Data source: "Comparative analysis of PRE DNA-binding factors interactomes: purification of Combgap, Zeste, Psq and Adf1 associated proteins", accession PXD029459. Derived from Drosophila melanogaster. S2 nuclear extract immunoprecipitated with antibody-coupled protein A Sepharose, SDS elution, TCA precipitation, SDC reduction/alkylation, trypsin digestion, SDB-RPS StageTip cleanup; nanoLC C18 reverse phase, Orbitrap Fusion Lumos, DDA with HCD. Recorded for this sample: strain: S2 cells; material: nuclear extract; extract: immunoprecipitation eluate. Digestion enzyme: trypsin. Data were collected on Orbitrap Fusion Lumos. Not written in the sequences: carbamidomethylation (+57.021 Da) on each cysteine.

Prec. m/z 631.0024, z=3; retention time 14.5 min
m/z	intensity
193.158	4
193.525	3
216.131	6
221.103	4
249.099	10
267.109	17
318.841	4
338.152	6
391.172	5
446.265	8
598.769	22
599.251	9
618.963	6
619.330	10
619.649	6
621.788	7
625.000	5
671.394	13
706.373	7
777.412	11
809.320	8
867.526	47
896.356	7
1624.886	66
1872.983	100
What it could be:
1. EHAAAAEESKPVPKPTTK: 0.60
Annotation: {"y16": 1624.886, "y8": 867.526, "b2": 267.109, "b2-H2O": 249.099, "y4": 446.265, "b3": 338.152, "parent-H2O+++": 625.000, "b4-H2O": 391.172}